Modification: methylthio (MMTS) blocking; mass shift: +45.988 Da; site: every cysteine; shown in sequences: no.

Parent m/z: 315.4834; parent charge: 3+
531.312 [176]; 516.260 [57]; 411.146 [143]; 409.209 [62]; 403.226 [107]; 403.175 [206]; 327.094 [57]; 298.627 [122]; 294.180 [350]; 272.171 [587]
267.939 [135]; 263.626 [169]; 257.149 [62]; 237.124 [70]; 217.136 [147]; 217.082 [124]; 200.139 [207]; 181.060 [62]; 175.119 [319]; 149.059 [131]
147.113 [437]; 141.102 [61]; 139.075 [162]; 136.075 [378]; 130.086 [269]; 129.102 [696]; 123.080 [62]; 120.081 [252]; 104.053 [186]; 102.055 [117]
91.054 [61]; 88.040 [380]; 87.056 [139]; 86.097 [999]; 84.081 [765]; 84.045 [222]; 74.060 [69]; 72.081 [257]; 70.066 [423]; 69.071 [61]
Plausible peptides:
1. DEYKDFK, leaning, 75%
Measured neutral mass: 943.428 Da
Fragment annotation:
531.312 [176] (unassigned); 516.260 [57] (unassigned); 411.146 [143] (unassigned); 409.209 [62] (y3); 403.226 [107] (unassigned); 403.175 [206] (unassigned); 327.094 [57] (unassigned); 298.627 [122] (unassigned); 294.180 [350] (y2); 272.171 [587] (unassigned)
267.939 [135] (unassigned); 263.626 [169] (unassigned); 257.149 [62] (unassigned); 237.124 [70] (unassigned); 217.136 [147] (unassigned); 217.082 [124] (a2); 200.139 [207] (unassigned); 181.060 [62] (unassigned); 175.119 [319] (unassigned); 149.059 [131] (unassigned)
147.113 [437] (y1); 141.102 [61] (unassigned); 139.075 [162] (unassigned); 136.075 [378] (imm(Y)); 130.086 [269] (y1-17); 129.102 [696] (y1-18); 123.080 [62] (unassigned); 120.081 [252] (imm(F)); 104.053 [186] (unassigned); 102.055 [117] (imm(E))
91.054 [61] (unassigned); 88.040 [380] (a1); 87.056 [139] (unassigned); 86.097 [999] (unassigned); 84.081 [765] (imm(K-17)); 84.045 [222] (imm(E-18)); 74.060 [69] (y1^2); 72.081 [257] (unassigned); 70.066 [423] (unassigned); 69.071 [61] (unassigned)

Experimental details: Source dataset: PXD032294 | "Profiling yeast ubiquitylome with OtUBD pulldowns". Derived from Saccharomyces cerevisiae. Proteolytic enzyme: trypsin. Mass spectrometer used: Q Exactive.